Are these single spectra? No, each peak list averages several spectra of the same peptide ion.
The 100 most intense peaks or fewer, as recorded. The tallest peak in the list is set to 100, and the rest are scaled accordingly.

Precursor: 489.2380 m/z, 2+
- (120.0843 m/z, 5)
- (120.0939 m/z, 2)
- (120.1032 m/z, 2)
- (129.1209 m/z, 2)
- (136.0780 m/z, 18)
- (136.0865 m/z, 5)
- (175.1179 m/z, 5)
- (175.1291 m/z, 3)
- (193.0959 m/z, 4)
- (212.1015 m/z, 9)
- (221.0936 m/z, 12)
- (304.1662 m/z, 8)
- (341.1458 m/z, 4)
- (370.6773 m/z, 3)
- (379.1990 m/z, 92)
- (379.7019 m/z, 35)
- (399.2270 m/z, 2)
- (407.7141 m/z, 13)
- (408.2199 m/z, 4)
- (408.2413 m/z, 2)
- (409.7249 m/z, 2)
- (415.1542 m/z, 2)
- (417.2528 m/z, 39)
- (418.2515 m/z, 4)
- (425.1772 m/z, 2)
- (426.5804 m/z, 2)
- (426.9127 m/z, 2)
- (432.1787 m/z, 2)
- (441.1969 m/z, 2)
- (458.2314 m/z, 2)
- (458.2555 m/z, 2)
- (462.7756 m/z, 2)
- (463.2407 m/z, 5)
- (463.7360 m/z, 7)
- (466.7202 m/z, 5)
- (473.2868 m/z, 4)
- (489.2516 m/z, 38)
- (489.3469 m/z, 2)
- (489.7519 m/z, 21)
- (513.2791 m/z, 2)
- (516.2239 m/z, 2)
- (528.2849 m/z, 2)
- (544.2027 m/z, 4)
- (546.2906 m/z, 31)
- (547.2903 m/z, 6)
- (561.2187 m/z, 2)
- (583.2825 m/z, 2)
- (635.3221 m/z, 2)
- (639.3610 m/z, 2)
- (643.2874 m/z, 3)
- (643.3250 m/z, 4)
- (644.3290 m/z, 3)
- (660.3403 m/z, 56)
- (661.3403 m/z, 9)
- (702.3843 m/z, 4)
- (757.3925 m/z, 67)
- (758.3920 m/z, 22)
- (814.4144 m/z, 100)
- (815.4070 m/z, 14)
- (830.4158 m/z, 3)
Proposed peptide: YGPNELER (prob. 0.99)
Elemental formula: C42H64N12O15
Theoretical neutral mass: 976.4614 Da
Matched intensity: 81%
Bonds covered: 7 of 7
Order not shown by the fragments: none
Assignments: 175.1179 [y1] | 304.1662 [y2] | 417.2528 [y3] | 546.2906 [y4] | 660.3403 [y5] | 757.3925 [y6] | 379.1990 [y6²⁺] | 814.4144 [y7] | 407.7141 [y7²⁺] | 221.0936 [b2] | 432.1787 [b4] | 561.2187 [b5] | 399.2270 [y3-H2O] | 528.2849 [y4-H2O] | 643.3250 [y5-NH3] | 370.6773 [y6-NH3²⁺] | 415.1542 [b4-NH3] | 544.2027 [b5-NH3] | 193.0959 [a2] | 212.1015 [int PN] | 341.1458 [int PNE] | 583.2825 [int PNELE] | 136.0780 [Y immonium] | 379.7019 [y6²⁺ iso1] | 408.2199 [y7²⁺ iso1] | 418.2515 [y3 iso1] | 547.2903 [y4 iso1] | 644.3290 [y5-NH3 iso1] | 661.3403 [y5 iso1] | 758.3920 [y6 iso1] | 815.4070 [y7 iso1]

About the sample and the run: Species sampled: Zea mays. Frag. method: CID.